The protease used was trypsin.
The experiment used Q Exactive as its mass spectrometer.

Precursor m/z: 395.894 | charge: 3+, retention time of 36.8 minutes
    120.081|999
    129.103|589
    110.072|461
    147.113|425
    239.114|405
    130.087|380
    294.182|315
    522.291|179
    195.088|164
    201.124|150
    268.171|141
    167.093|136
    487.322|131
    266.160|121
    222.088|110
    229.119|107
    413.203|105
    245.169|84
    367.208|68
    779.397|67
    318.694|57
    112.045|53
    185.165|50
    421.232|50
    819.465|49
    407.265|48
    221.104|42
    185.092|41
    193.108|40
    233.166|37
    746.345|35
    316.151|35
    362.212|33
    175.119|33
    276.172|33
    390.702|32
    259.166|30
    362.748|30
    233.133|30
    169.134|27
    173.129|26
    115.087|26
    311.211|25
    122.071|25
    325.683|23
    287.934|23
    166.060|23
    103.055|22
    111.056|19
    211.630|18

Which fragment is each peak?
110.072 (imm. H), 111.056 (b2-H2O++), 120.081 (imm. F), 129.103 (y1-H2O), 130.087 (y1-NH3), 147.113 (y1), 173.129 (int(SL-CO)), 185.092 (int(PS)), 201.124 (int(SL)), 221.104 (b2-H2O), 229.119 (int(LD)), 239.114 (b2), 266.160 (int(HK)), 276.172 (y2-H2O), 294.182 (y2), 316.151 (int(SLD)), 362.212 (y9+++), 367.208 (b3), 407.265 (y3), 413.203 (int(PSLD)), 522.291 (y4), 779.397 (b7), 819.465 (y7)

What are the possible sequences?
{"THKPSLDLFK": "near certain"}